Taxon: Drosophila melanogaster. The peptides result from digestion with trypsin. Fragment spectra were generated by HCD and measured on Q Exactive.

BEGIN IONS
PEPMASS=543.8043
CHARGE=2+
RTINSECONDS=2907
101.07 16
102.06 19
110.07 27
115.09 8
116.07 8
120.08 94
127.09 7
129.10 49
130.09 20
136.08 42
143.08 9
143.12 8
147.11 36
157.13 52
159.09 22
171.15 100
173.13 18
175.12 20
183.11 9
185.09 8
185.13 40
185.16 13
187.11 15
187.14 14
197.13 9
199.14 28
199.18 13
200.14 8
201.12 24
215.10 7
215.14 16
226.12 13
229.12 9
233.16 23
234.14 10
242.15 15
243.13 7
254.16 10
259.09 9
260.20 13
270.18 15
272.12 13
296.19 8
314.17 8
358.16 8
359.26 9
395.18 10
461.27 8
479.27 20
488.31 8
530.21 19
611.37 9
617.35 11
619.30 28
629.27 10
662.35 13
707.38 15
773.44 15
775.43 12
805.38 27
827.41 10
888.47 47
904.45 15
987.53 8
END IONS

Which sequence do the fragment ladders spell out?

For precursor m/z 543.8043 and charge 2+: neutral mass 1085.594 Da.

y ions in order from the C-terminus, measured from water plus a proton (19.018):
y1 147.11: +128.09 = K
y2 260.20: +113.09 = L/I
y3 359.26: +99.06 = V
y4 488.31: +129.05 = E
y5 617.35: +129.04 = E
y? 773.44: +156.09 = a gap consistent with R, or G + V
y? 888.47: +115.03 = D
y? 987.53: +99.06 = V
Mass difference, last y ion to MH+: 99.07 = V

b series from the N-terminal end, starting value H+ (1.007):
b2 199.14: +198.13 = perhaps V + V
b3 314.17: +115.03 = D
b? 827.41: +513.24 = a gap, left open
Between the last b ion and the whole peptide (MH+ - H2O): 241.18 = a gap consistent with K + L/I

Combined: VVD{156.09}EEVLK. These steps give only the mass of each gap. L stands for leucine or isoleucine, which have the same mass.

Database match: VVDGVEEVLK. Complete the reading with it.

Gap 156.09 -> GV (156.090)
The whole peptide comes to 1085.597 Da, against 1085.594 measured.

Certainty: confident, 99%
Fragment assignments: {"102.06": "E immonium", "129.10": "y1-H2O", "130.09": "y1-NH3", "147.11": "y1", "171.15": "a2", "199.14": "b2", "260.20": "y2", "272.12": "internal-VDG", "314.17": "b3", "358.16": "internal-VEE", "359.26": "y3", "488.31": "y4", "617.35": "y5", "773.44": "y7", "827.41": "b8", "888.47": "y8", "987.53": "y9"}